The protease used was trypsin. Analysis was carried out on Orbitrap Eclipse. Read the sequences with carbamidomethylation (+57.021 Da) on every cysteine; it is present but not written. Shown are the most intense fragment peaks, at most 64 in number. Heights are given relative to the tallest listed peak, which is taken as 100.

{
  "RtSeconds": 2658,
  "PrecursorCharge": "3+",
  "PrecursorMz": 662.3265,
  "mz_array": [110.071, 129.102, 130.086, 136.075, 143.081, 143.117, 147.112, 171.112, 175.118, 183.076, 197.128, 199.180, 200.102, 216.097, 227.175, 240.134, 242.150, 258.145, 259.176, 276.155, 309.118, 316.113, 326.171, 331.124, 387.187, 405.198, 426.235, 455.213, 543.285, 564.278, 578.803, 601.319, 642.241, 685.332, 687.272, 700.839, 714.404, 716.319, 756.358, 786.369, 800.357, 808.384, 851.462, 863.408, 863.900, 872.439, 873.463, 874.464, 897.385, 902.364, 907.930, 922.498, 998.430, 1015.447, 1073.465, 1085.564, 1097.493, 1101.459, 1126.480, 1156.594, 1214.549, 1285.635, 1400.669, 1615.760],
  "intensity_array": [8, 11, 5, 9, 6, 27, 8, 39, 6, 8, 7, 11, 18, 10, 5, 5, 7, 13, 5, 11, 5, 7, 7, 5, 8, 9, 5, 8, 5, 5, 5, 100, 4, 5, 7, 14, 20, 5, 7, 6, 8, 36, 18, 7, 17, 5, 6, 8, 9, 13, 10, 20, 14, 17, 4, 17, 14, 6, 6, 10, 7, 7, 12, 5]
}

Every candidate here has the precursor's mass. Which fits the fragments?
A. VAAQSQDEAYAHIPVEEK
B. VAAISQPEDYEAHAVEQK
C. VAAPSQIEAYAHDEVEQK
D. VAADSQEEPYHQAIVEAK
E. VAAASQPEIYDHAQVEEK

Candidate A. In terms of matched b and y ions, the counts are 20 for A, 4 for B, 5 for C, 4 for D and 6 for E.

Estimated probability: 99%
Marked peaks: 147.112 = y1 | 276.155 = y2 | 405.198 = y3 | 601.319 = y5 | 714.404 = y6 | 851.462 = y7 | 426.235 = y7(2+) | 922.498 = y8 | 1085.564 = y9 | 543.285 = y9(2+) | 1156.594 = y10 | 578.803 = y10(2+) | 1285.635 = y11 | 1400.669 = y12 | 700.839 = y12(2+) | 1615.760 = y14 | 808.384 = y14(2+) | 907.930 = y16(2+) | 171.112 = b2 | 242.150 = b3 | 129.102 = y1-H2O | 130.086 = y1-NH3 | 258.145 = y2-H2O | 387.187 = y3-H2O | 756.358 = y13-NH3(2+) | 863.408 = y15-H2O(2+) | 863.900 = y15-NH3(2+) | 143.117 = a2 | 143.081 = AA internal | 197.128 = PV internal | 200.102 = AQ internal | 216.097 = QS internal | 316.113 = DEA internal | 326.171 = PVE internal | 331.124 = SQD internal | 455.213 = PVEE internal | 110.071 = imm H | 136.075 = imm Y